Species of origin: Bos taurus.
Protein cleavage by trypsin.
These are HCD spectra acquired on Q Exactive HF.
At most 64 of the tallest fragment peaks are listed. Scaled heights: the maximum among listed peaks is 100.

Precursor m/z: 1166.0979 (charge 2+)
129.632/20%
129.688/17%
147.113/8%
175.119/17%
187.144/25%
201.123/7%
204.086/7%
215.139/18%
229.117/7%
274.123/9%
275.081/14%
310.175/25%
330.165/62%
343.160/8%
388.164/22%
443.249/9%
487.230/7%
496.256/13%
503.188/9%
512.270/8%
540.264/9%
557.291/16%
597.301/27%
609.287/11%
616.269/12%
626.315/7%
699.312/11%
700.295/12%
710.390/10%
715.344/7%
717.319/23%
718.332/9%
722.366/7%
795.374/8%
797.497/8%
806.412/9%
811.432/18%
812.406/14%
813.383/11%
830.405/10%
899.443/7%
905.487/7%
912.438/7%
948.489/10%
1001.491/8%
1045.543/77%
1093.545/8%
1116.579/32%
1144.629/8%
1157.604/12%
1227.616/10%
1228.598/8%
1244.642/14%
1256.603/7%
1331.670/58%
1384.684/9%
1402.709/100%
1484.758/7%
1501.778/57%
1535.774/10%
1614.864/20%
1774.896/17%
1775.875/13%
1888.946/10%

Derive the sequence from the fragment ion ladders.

Given a precursor m/z of 1166.0979 and a charge of 2+, the neutral mass equals 2330.181 Da.

From the C-terminus, the y series, with water plus one proton (19.018) as its origin:
y1 147.113: +128.095 = K
y2 310.175: +163.062 = Y
y3 496.256: +186.081 = W
y4 597.301: +101.045 = T
y5 710.390: +113.089 = L/I
y6 811.432: +101.042 = T
y7 948.489: +137.057 = H
y8 1045.543: +97.054 = P
y9 1116.579: +71.036 = A
y10 1244.642: +128.063 = Q
y11 1331.670: +87.028 = S
y12 1402.709: +71.039 = A
y13 1501.778: +99.069 = V
y14 1614.864: +113.086 = L/I
y15 1774.896: +160.032 = C(+57.02)
y16 1888.946: +114.050 = N
Remainder from the last y ion to MH+: 442.24 = residues left unassigned

b ladder from the N-terminus, baseline proton = 1.007:
b2 215.139: +214.132 = possibly L/I + T (order not shown)
b3 330.165: +115.026 = D
b4 443.249: +113.084 = L/I
b5 557.291: +114.042 = N
b6 717.319: +160.028 = C(+57.02)
b7 830.405: +113.086 = L/I

Putting the steps together: [214.132 Da]DLNC(+57.02)LVASQAPHTLTWYK. This is not a full sequence. Mass does not tell L from I, so L stands for either.

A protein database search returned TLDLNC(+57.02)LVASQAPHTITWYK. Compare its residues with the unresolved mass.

Gap 214.132 -> TL (214.132)
The whole peptide comes to 2330.173 Da, against 2330.181 measured.

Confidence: 0.99
Annotated peaks:
* 147.113 = y1 +K
* 310.175 = y2 +Y
* 496.256 = y3 +W
* 597.301 = y4 +T
* 710.390 = y5 +I
* 811.432 = y6 +T
* 948.489 = y7 +H
* 1045.543 = y8 +P
* 1116.579 = y9 +A
* 1244.642 = y10 +Q
* 1331.670 = y11 +S
* 1402.709 = y12 +A
* 1501.778 = y13 +V
* 1614.864 = y14 +L
* 1774.896 = y15 +C(+57.02)
* 1888.946 = y16 +N
* 215.139 = b2 +TL
* 330.165 = b3 +D
* 443.249 = b4 +L
* 557.291 = b5 +N
* 717.319 = b6 +C(+57.02)
* 830.405 = b7 +L
* 1227.616 = y10-NH3
* 1484.758 = y13-NH3
* 540.264 = b5-NH3
* 699.312 = b6-H2O
* 700.295 = b6-NH3
* 813.383 = b7-NH3
* 187.144 = a2
* 201.123 = int. LD-CO
* 229.117 = int. LD
* 274.123 = int. C(+57.02)L
* 275.081 = int. NC(+57.02)
* 343.160 = int. DLN
* 388.164 = int. LNC(+57.02)
* 487.230 = int. NC(+57.02)LV
* 503.188 = int. DLNC(+57.02)